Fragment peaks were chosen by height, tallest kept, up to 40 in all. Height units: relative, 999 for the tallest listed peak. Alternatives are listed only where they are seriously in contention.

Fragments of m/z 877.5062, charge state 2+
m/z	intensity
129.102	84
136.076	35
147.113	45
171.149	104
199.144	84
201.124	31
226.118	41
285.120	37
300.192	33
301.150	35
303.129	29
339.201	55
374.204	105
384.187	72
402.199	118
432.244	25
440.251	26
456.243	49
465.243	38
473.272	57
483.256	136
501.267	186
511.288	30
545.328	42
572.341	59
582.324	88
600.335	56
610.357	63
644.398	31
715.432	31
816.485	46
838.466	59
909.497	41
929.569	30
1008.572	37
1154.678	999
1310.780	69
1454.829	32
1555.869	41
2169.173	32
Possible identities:
- VVTGSGVPQLTAVIDAVK (confidence 99%)
Mods: none
Elemental formula: C78H136N20O25
Mass error: -0.4 ppm
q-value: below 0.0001
Protein's organism: Nitrososphaera viennensis
Neutral mass: 1752.998 Da
Order not shown by the fragments: G4-S5, P8-Q9, D15-V17
Annotation: {"129.102": "y1-H2O", "147.113": "y1", "171.149": "a2", "199.144": "b2", "201.124": "int VT", "226.118": "int PQ", "300.192": "b3", "301.150": "int GSGV", "303.129": "int TGSG", "339.201": "b4-H2O", "432.244": "y4", "440.251": "int PQLT", "473.272": "a6", "483.256": "b6-H2O", "501.267": "b6", "511.288": "int PQLTA", "545.328": "y5", "572.341": "a7", "582.324": "b7-H2O", "600.335": "b7", "610.357": "int PQLTAV", "644.398": "y6", "715.432": "y7", "816.485": "y8", "929.569": "y9", "1154.678": "y11", "1310.780": "y13", "1454.829": "y15", "1555.869": "y16"}

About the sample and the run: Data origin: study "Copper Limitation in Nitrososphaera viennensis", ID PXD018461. The sample comes from Nitrososphaera viennensis EN76. Experimental condition: strain: EN76; material: cells; treatment: copper limitation (TETA chelator); time: 13 days; extract: TRIzol protein extract. Proteins were subjected to digestion with trypsin. Measurements were performed with Q Exactive Plus as the instrument. These are deconvoluted peaks, so an ion of higher charge, the precursor included, can appear at its 1+ m/z.